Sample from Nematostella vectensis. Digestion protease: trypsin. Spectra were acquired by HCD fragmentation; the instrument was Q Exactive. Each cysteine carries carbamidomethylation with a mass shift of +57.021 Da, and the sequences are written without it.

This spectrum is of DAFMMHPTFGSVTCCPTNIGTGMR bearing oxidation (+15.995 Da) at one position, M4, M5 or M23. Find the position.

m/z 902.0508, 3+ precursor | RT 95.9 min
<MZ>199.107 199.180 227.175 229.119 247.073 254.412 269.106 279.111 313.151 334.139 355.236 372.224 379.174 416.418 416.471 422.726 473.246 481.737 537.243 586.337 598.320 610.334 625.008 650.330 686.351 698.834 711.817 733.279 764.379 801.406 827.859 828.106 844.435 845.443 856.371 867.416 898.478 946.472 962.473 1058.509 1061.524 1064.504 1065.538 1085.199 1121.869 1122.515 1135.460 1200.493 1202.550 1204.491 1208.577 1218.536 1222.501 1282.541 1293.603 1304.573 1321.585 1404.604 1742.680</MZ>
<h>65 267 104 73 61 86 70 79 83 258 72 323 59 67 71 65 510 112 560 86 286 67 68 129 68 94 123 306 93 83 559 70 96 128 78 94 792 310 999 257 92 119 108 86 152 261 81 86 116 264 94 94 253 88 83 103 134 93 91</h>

Judged by y5 at 537.243, b6 at 733.279 and y9 at 962.473, the fit is to M23 and not to M5. When tested against y5 at 537.243, b6 at 733.279 and y9 at 962.473, the placement at M23 holds and the placement at M4 does not. M23 is the modified position, so the peptide reads DAFMMHPTFGSVTCCPTNIGTGM[Oxidation]R.

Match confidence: confident, 99%
Annotated peaks: [(313.151, "int(PTN)"), (334.139, "b3"), (379.174, "y3"), (473.246, "y5-CH4SO"), (481.737, "y9²⁺"), (537.243, "y5"), (650.330, "y6"), (711.817, "b13²⁺"), (733.279, "b6"), (764.379, "y7"), (898.478, "y9-CH4SO"), (962.473, "y9"), (1058.509, "y10-CH4SO"), (1122.515, "y10"), (1135.460, "b10"), (1204.491, "b11-H2O"), (1218.536, "y11-CH4SO"), (1222.501, "b11"), (1282.541, "y11"), (1321.585, "b12"), (1404.604, "b13-H2O"), (1742.680, "b15")]